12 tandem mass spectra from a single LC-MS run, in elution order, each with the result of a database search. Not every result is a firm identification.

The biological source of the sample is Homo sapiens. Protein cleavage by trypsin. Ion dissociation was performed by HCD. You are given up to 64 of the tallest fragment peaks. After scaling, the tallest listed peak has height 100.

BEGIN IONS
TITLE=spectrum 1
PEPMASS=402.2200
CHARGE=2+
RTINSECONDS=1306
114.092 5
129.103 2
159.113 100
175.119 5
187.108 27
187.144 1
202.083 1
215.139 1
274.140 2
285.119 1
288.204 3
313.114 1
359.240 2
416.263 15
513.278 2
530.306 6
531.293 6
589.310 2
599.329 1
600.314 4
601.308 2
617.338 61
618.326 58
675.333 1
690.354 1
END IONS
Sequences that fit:
#1 SVSNGALR (high)
Explained intensity: 73% | Protein: Tyrosine-protein phosphatase non-receptor type 14 (PTPN14, Q15678) | Position in protein: 758-765 | Observed mass: 802.425 Da
Peak annotations: y1 +R (175.119) | y2 +L (288.204) | y3 +A (359.240) | y4 +G (416.263) | y5 +N (530.306) | y6 +S (617.338) | b2 +SV (187.108) | b3 +S (274.140) | y5-NH3 (513.278) | y6-H2O (599.329) | y6-NH3 (600.314) | a2 (159.113) | internal-SN (202.083)

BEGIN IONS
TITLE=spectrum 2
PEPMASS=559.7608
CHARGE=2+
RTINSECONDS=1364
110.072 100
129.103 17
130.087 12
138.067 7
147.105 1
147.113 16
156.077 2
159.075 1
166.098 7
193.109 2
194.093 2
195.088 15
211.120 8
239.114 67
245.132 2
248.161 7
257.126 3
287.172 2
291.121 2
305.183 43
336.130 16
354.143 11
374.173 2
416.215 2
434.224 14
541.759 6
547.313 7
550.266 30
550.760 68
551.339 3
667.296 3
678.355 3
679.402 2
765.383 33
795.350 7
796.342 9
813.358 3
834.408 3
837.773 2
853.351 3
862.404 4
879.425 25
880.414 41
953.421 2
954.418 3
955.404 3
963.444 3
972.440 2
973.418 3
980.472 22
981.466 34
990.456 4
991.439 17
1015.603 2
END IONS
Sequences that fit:
#1 HTN[Deamidated]SMLEGTK (very high)
Explained intensity: 74% | Protein: Tyrosine-protein phosphatase non-receptor type 14 (PTPN14, Q15678) | Position in protein: 1102-1111 | Observed mass: 1117.507 Da
Peak annotations: y1 +K (147.113) | y2 +T (248.161) | y3 +G (305.183) | y4 +E (434.224) | y5 +L (547.313) | y6 +M (678.355) | y7 +S (765.383) | y8 +N[Deamidated] (880.414) | y9 +T (981.466) | b2 +HT (239.114) | b3 +N[Deamidated] (354.143) | y1-H2O (129.103) | y1-NH3 (130.087) | y3-H2O (287.172) | y4-H2O (416.215) | y8-H2O (862.404) | y9-H2O (963.444) | b3-H2O (336.130) | b6-H2O (667.296) | b7-H2O (796.342) | b8-H2O (853.351) | a2 (211.120) | precursor-H2O^2 (550.760) | internal-ML (245.132) | internal-MLE (374.173) | imm H (110.072)

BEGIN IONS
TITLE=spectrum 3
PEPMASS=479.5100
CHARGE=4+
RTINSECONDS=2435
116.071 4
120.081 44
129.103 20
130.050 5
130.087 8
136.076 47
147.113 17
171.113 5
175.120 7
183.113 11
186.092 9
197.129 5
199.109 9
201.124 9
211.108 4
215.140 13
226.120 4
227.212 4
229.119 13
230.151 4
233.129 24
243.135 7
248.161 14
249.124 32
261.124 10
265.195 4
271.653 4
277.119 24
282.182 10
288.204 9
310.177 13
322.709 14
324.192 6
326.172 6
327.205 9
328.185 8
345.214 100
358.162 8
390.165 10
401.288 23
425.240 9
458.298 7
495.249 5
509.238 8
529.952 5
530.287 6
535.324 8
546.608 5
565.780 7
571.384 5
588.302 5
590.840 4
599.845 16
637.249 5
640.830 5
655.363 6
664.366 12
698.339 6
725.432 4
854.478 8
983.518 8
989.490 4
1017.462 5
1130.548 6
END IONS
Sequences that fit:
#1 EVVPYEENRVELIPTK (very high)
Explained intensity: 59% | Protein: Tyrosine-protein phosphatase non-receptor type 14 (PTPN14, Q15678) | Position in protein: 941-956 | Observed mass: 1914.011 Da
Peak annotations: y1 +K (147.113) | y2 +T (248.161) | y3 +P (345.214) | y4 +I (458.298) | y5 +L (571.384) | y9^2 (535.324) | y10^2 +E (599.845) | y11^2 +E (664.366) | y13^3 +PY (529.952) | b2 +EV (229.119) | b3 +V (328.185) | b4 +P (425.240) | b5 +Y (588.302) | y1-H2O (129.103) | y1-NH3 (130.087) | y2-H2O (230.151) | y2-NH3^2 (116.071) | y3-H2O (327.205) | y10-H2O^2 (590.840) | y11-H2O^2 (655.363) | b2-H2O (211.108) | b3-H2O (310.177) | a2 (201.124) | internal-PT-CO (171.113) | internal-VP (197.129) | internal-PT (199.109) | internal-EL-CO (215.140) | internal-PY-CO (233.129) | internal-EL (243.135) | internal-PY (261.124) | internal-PYE (390.165) | imm Y (136.076) | y13^3 isotope (530.287)

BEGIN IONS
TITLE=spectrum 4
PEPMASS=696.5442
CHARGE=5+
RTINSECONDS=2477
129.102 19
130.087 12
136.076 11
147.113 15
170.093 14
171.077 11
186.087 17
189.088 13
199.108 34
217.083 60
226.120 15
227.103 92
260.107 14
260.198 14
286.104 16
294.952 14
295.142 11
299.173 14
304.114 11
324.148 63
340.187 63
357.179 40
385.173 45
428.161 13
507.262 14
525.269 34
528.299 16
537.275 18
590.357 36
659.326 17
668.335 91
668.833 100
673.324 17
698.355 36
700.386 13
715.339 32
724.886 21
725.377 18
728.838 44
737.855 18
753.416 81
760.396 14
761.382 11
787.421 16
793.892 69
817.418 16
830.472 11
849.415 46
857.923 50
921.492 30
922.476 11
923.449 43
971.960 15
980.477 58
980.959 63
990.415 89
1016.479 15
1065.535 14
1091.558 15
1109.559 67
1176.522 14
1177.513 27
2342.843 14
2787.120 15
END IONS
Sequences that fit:
#1 PGASAISHTVSTPELANMQLQGSHNYSTAHMLK (high)
Explained intensity: 49% | Protein: Tyrosine-protein phosphatase non-receptor type 14 (PTPN14, Q15678) | Position in protein: 528-560 | Observed mass: 3477.685 Da
Peak annotations: y1 +K (147.113) | y2 +L (260.198) | y4 +HM (528.299) | y6 +TA (700.386) | y7 +S (787.421) | y12^2 (673.324) | y14^2 +LQ (793.892) | y15^2 +Q (857.923) | y16^2 +M (923.449) | y17^2 +N (980.477) | b3 +PGA (226.120) | b10 (921.492) | b12 +ST (1109.559) | b14^2 +PE (668.335) | b15^2 +L (724.886) | b16^2 +A (760.396) | b17^2 +N (817.418) | y1-H2O (129.102) | y1-NH3 (130.087) | y13-NH3^2 (728.838) | y15-NH3^2 (849.415) | y17-NH3^2 (971.960) | b4-H2O (295.142) | b12-H2O (1091.558) | b14-H2O^2 (659.326) | internal-LAN (299.173) | internal-PEL (340.187) | internal-PELAN (525.269) | imm Y (136.076) | b14^2 isotope (668.833)

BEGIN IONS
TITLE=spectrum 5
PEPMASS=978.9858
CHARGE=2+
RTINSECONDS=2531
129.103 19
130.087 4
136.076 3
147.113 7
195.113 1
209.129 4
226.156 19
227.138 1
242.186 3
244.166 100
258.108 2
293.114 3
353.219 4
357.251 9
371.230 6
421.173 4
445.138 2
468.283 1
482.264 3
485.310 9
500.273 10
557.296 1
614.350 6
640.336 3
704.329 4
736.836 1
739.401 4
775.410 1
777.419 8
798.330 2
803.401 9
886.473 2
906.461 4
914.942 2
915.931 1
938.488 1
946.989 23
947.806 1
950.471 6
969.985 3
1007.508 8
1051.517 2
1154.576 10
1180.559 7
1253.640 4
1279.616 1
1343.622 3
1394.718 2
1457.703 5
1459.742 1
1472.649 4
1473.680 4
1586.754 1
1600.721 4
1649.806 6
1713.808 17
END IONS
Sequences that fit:
#1 KLEEGM[Oxidation]VFTEYEQIPK (very high)
Explained intensity: 94% | Protein: Tyrosine-protein phosphatase non-receptor type 14 (PTPN14, Q15678) | Position in protein: 903-918 | Observed mass: 1955.957 Da
Peak annotations: y1 +K (147.113) | y2 +P (244.166) | y3 +I (357.251) | y4 +Q (485.310) | y5 +E (614.350) | y6 +Y (777.419) | y7 +E (906.461) | y8 +T (1007.508) | y9 +F (1154.576) | y10 +V (1253.640) | y12 +GM[Oxidation] (1457.703) | y13 +E (1586.754) | y15^2 +LE (914.942) | b2 +KL (242.186) | b3 +E (371.230) | b4 +E (500.273) | b5 +G (557.296) | b6 +M[Oxidation] (704.329) | b7 +V (803.401) | b8 +F (950.471) | b9 +T (1051.517) | b10 +E (1180.559) | b11 +Y (1343.622) | b12^2 +E (736.836) | b13 +Q (1600.721) | b14 +I (1713.808) | y1-H2O (129.103) | y1-NH3 (130.087) | y2-H2O (226.156) | y2-NH3 (227.138) | y4-NH3 (468.283) | b3-H2O (353.219) | b4-H2O (482.264) | b6-CH4SO (640.336) | b7-CH4SO (739.401) | b8-CH4SO (886.473) | b11-CH4SO (1279.616) | b14-CH4SO (1649.806) | precursor-CH4SO^2 (946.989) | precursor-H2O^2 (969.985) | internal-EQ (258.108) | internal-EY (293.114) | internal-YEQ (421.173) | imm Y (136.076)

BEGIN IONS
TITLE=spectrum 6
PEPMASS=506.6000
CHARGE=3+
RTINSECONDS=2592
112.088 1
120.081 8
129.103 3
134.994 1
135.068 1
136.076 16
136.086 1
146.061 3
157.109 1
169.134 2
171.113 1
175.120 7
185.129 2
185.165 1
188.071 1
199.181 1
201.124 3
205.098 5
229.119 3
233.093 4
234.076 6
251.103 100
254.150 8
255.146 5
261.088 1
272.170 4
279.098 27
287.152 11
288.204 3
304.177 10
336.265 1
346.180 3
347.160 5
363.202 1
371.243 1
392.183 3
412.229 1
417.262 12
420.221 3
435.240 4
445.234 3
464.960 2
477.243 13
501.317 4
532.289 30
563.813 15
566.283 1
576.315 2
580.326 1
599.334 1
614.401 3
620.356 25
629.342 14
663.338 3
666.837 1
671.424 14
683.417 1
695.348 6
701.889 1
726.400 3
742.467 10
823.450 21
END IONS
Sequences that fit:
#1 N[Deamidated]YLFRPPPPYPR (very high)
Explained intensity: 72% | Protein: Tyrosine-protein phosphatase non-receptor type 14 (PTPN14, Q15678) | Position in protein: 561-572 | Observed mass: 1516.778 Da
Peak annotations: y1 +R (175.120) | y2 +P (272.170) | y3 +Y (435.240) | y4 +P (532.289) | y5 +P (629.342) | y6 +P (726.400) | y7 +P (823.450) | y7^2 (412.229) | y9^2 +FR (563.813) | y10^2 +L (620.356) | y11^2 +Y (701.889) | b2 +N[Deamidated]Y (279.098) | b3 +L (392.183) | b5 +FR (695.348) | b7^2 +PP (445.234) | y1-H2O (157.109) | y2-NH3 (255.146) | b2-H2O (261.088) | b11-H2O^2 (663.338) | a2 (251.103) | internal-FR (304.177) | internal-LFR (417.262) | internal-YLFR (580.326) | imm R-NH3 (112.088) | imm F (120.081) | imm Y (136.076)

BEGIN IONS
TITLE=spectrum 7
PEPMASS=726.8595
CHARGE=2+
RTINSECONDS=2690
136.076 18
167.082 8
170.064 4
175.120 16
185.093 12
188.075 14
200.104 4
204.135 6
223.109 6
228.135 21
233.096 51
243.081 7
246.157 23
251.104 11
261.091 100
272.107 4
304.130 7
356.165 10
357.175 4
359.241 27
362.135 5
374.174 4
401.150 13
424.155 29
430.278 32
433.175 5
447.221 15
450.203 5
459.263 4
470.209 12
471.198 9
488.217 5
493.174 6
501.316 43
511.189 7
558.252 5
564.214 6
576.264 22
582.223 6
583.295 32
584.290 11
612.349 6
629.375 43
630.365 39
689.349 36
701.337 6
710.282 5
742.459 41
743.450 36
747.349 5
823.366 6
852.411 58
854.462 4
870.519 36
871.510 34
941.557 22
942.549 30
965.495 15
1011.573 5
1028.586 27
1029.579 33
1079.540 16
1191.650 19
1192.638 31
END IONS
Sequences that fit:
#1 MEYSAQLQAALAR isolated at M+1 (moderate)
#2 MEYSAQLQ[Deamidated]AALAR (very low)
Protein: Tyrosine-protein phosphatase non-receptor type 14 (PTPN14, Q15678) | Position in protein: 731-743 | Observed mass: 1451.704 Da (M+1 peak)
Peak annotations for the leading candidate: y1 +R (175.120) | y2 +A (246.157) | y3 +L (359.241) | y4 +A (430.278) | y5 +A (501.316) | y6 +Q (629.375) | y7 +L (742.459) | y8 +Q (870.519) | y9 +A (941.557) | y10 +S (1028.586) | y11 +Y (1191.650) | b2 +ME (261.091) | b3 +Y (424.155) | b4 +S (511.189) | b5 +A (582.223) | b6 +Q (710.282) | b7 +L (823.366) | y6-NH3 (612.349) | b2-H2O (243.081) | b4-H2O (493.174) | b5-H2O (564.214) | a2 (233.096) | internal-AQ (200.104) | internal-YS-CO (223.109) | internal-YS (251.104) | internal-YSAQ (450.203) | imm Y (136.076)

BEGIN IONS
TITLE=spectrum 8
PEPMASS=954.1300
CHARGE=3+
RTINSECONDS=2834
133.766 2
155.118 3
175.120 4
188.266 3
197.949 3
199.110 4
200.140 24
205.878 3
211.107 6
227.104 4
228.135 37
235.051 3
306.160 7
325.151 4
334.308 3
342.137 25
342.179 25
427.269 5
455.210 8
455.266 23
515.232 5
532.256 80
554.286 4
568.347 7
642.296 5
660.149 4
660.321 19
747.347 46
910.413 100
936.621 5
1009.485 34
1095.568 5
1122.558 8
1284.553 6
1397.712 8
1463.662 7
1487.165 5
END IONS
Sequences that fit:
#1 NLNIINTHAYNQPEDLVYSQPEMR isolated at M+1 (moderate)
#2 NLNIINTHAYN[Deamidated]QPEDLVYSQPEMR (very low)
Observed mass: 2859.368 Da (M+1 peak)
Peak annotations for the leading candidate: y1 +R (175.120) | y2 +M (306.160) | y4 +PE (532.256) | y5 +Q (660.321) | y6 +S (747.347) | y7 +Y (910.413) | y8 +V (1009.485) | y9 +L (1122.558) | b2 +NL (228.135) | b3 +N (342.179) | b4 +I (455.266) | b5 +I (568.347) | y4-NH3 (515.232) | y5-H2O (642.296) | b2-NH3 (211.107) | b3-NH3 (325.151) | a2 (200.140) | a4 (427.269) | internal-PE-CO (199.110) | internal-PE (227.104) | internal-PEDLV (554.286)

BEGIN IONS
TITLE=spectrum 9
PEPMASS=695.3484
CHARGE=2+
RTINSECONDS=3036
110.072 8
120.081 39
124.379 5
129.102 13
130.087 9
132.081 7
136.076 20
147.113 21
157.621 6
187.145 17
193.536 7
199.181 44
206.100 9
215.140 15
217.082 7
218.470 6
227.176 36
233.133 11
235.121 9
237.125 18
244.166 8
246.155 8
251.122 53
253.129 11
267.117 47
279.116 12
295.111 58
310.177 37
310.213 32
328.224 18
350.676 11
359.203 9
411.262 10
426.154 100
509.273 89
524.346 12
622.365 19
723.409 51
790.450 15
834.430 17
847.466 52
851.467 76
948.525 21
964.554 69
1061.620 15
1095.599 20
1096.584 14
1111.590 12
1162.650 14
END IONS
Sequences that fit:
#1 M[Oxidation]FMIQTIAQYK (high)
#2 MFM[Oxidation]IQTIAQYK (very low)
Explained intensity: 64% | Protein: Tyrosine-protein phosphatase non-receptor type 14 (PTPN14, Q15678) | Position in protein: 1161-1171 | Observed mass: 1388.682 Da
Peak annotations for the leading candidate: y1 +K (147.113) | y2 +Y (310.177) | y4 +AQ (509.273) | y5 +I (622.365) | y6 +T (723.409) | y7 +Q (851.467) | y8 +I (964.554) | y9 +M (1095.599) | b2 +M[Oxidation]F (295.111) | b3 +M (426.154) | y1-H2O (129.102) | y1-NH3 (130.087) | y7-NH3 (834.430) | a2 (267.117) | internal-TI-CO (187.145) | internal-TI (215.140) | internal-FM-CO (251.122) | internal-FM (279.116) | imm F (120.081) | imm Y (136.076)

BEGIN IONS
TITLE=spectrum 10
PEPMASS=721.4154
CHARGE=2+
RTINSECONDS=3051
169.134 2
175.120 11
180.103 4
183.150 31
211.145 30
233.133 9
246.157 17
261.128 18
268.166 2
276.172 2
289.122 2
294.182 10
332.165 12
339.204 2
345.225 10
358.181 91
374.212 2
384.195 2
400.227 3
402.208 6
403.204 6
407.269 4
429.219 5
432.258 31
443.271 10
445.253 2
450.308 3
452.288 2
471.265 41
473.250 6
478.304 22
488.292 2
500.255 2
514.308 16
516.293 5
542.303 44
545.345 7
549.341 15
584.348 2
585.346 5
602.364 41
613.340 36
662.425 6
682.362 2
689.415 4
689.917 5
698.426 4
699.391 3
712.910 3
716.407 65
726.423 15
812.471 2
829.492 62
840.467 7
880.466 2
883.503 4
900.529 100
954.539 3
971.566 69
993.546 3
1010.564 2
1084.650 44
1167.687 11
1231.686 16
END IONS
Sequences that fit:
#1 PLM[Oxidation]LAALNGLSVAR (very high)
Explained intensity: 94% | Protein: Tyrosine-protein phosphatase non-receptor type 14 (PTPN14, Q15678) | Position in protein: 864-877 | Observed mass: 1440.816 Da
Peak annotations: y1 +R (175.120) | y2 +A (246.157) | y3 +V (345.225) | y4 +S (432.258) | y5 +L (545.345) | y6 +G (602.364) | y7 +N (716.407) | y8 +L (829.492) | y9 +A (900.529) | y10 +A (971.566) | y11 +L (1084.650) | y12 +M[Oxidation] (1231.686) | b2 +PL (211.145) | b3 +M[Oxidation] (358.181) | b4 +L (471.265) | b5 +A (542.303) | b6 +A (613.340) | b7 +L (726.423) | b8 +N (840.467) | y6-H2O (584.348) | y8-NH3 (812.471) | y9-NH3 (883.503) | y10-NH3 (954.539) | y12-CH4SO (1167.687) | b3-CH4SO (294.182) | b4-CH4SO (407.269) | b5-CH4SO (478.304) | b6-CH4SO (549.341) | b7-CH4SO (662.425) | b9-NH3 (880.466) | b10-NH3 (993.546) | a2 (183.150) | a4 (443.271) | a5 (514.308) | a6 (585.346) | a7 (698.426) | precursor-CH4SO^2 (689.415) | internal-LM[Oxidation]-CO (233.133) | internal-LM[Oxidation] (261.128) | internal-M[Oxidation]LA (332.165) | internal-LM[Oxidation]L (374.212) | internal-M[Oxidation]LAA (403.204) | internal-LM[Oxidation]LA (445.253) | precursor-CH4SO^2 isotope (689.917)

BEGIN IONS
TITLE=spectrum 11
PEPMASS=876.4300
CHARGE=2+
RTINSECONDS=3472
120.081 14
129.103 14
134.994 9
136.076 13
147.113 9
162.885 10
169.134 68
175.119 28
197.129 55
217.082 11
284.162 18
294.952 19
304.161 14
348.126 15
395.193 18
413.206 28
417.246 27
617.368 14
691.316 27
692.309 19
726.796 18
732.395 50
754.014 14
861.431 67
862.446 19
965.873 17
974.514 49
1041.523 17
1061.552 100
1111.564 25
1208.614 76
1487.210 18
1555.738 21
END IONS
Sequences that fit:
#1 PVSEMFSLEDSIIER (very high)
Explained intensity: 76% | Protein: Tyrosine-protein phosphatase non-receptor type 14 (PTPN14, Q15678) | Position in protein: 829-843 | Observed mass: 1750.845 Da
Peak annotations: y1 +R (175.119) | y2 +E (304.161) | y3 +I (417.246) | y5 +SI (617.368) | y6 +D (732.395) | y7 +E (861.431) | y8 +L (974.514) | y9 +S (1061.552) | y10 +F (1208.614) | y13 +SEM (1555.738) | b2 +PV (197.129) | b3 +S (284.162) | b4 +E (413.206) | b6 +MF (691.316) | b4-H2O (395.193) | a2 (169.134) | internal-SE (217.082) | internal-SEM (348.126) | imm F (120.081)

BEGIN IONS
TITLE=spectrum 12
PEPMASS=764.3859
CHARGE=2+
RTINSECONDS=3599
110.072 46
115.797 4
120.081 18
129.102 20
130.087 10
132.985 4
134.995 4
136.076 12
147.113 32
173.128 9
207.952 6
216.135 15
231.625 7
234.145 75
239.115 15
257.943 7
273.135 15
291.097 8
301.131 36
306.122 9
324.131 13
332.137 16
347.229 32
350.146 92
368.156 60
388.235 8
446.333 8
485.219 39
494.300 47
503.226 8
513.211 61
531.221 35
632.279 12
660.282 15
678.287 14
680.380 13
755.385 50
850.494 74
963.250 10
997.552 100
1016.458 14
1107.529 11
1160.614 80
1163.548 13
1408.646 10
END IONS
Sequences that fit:
#1 ETHYFGLWFLSK (very high)
Explained intensity: 77% | Protein: Tyrosine-protein phosphatase non-receptor type 14 (PTPN14, Q15678) | Position in protein: 58-69 | Observed mass: 1526.757 Da
Peak annotations: y1 +K (147.113) | y2 +S (234.145) | y3 +L (347.229) | y4 +F (494.300) | y5 +W (680.380) | y8 +FGL (997.552) | y9 +Y (1160.614) | b3 +ETH (368.156) | b4 +Y (531.221) | b5 +F (678.287) | y1-H2O (129.102) | y1-NH3 (130.087) | y2-H2O (216.135) | b3-H2O (350.146) | b4-H2O (513.211) | b5-H2O (660.282) | b8-H2O (1016.458) | a4 (503.226) | precursor-H2O^2 (755.385) | internal-TH (239.115) | internal-HY-CO (273.135) | internal-HY (301.131) | imm H (110.072) | imm F (120.081) | imm Y (136.076)